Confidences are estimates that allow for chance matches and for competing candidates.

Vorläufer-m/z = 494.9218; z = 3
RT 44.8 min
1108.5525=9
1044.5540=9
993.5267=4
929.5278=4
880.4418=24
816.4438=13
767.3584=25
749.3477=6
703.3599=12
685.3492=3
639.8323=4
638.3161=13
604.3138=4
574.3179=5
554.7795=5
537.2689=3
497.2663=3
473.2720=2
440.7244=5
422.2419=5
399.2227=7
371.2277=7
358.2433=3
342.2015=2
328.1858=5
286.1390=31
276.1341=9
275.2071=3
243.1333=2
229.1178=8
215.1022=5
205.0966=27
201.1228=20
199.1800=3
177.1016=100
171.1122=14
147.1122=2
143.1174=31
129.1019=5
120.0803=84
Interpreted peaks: [(147.1122, "y1"), (275.2071, "y2"), (422.2419, "y3"), (537.2689, "y4"), (638.3161, "y5"), (767.3584, "y6"), (880.4418, "y7"), (440.7244, "y7 2+"), (993.5267, "y8"), (497.2663, "y8 2+"), (1108.5525, "y9"), (554.7795, "y9 2+"), (604.3138, "y10 2+"), (639.8323, "y11 2+"), (205.0966, "b2"), (276.1341, "b3"), (129.1019, "y1-H2O"), (358.2433, "y3-CH4SO"), (473.2720, "y4-CH4SO"), (574.3179, "y5-CH4SO"), (703.3599, "y6-CH4SO"), (749.3477, "y6-H2O"), (816.4438, "y7-CH4SO"), (929.5278, "y8-CH4SO"), (1044.5540, "y9-CH4SO"), (177.1016, "a2"), (143.1174, "int. AV-CO"), (171.1122, "int. AV"), (201.1228, "int. DI-CO"), (215.1022, "int. VD"), (229.1178, "int. DI"), (243.1333, "int. IE"), (286.1390, "int. AVD"), (328.1858, "int. VDI"), (342.2015, "int. DII"), (399.2227, "int. AVDI"), (120.0803, "immonium F")]
Interpretation: GFAVDIIETDM[Oxidation]KK
Confidence in the match: very strong
Could also be: none in contention
PTMs: oxidation on M11; Calculated mass: 1481.7436 Da; Cleavages seen: 11 of 12; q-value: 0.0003; Observed mass: 1481.744 Da; Stretches of unproven order: G1-F2

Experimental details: Protein cleavage by trypsin. Which instrument and fragmentation? Orbitrap Exploris 480 and HCD.